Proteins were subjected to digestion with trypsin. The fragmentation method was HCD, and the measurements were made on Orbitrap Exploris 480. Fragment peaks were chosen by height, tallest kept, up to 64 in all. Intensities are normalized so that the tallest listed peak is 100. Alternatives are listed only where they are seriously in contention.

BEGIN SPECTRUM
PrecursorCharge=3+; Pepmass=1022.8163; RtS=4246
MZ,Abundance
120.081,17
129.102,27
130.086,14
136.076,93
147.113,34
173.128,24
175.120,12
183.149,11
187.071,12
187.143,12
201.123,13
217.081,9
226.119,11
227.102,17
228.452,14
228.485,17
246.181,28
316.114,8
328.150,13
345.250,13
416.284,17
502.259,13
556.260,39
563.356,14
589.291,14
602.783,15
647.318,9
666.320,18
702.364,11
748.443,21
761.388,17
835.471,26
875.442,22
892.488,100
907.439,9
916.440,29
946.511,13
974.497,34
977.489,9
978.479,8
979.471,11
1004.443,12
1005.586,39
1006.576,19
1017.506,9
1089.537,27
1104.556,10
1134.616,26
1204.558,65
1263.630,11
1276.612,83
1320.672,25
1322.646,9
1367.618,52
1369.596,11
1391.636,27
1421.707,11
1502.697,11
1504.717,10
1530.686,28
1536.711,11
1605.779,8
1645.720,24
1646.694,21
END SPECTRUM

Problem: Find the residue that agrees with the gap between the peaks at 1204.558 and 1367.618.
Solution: Peak-to-peak difference 163.060; matches tyrosine (Y), residue mass 163.063.

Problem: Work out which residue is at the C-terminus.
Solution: K, lysine.

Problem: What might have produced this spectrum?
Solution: TVFRQENVDDYYDTGEELGSGQFAVVK
Confidence: very high, 99%

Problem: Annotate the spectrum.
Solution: immonium F = 120.08 | y1-18 = 129.10 | y1-17 = 130.09 | immonium Y = 136.08 | y1 = 147.11 | y3(2+) = 173.13 | internal GE = 187.07 | b2 = 201.12 | internal DT = 217.08 | y2 = 246.18 | internal GEE = 316.11 | y3 = 345.25 | y4 = 416.28 | y5 = 563.36 | b10(2+) = 602.78 | y14-18(2+) = 702.36 | y7 = 748.44 | b6 = 761.39 | y8 = 835.47 | b7 = 875.44 | y9 = 892.49 | a8 = 946.51 | b8 = 974.50 | y10 = 1005.59 | b9 = 1089.54 | y11 = 1134.62 | b10 = 1204.56 | y13 = 1320.67 | b11 = 1367.62 | y14 = 1421.71 | a12 = 1502.70 | b12 = 1530.69 | b13 = 1645.72
Probable second peptide in the scan: TLPETLDPAEYNISPETR (2+, m/z 1023.51): y1 = 175.12 | y4 = 502.26 | y5 = 589.29 | y11 = 1276.61 | y12 = 1391.64 | y14 = 1605.78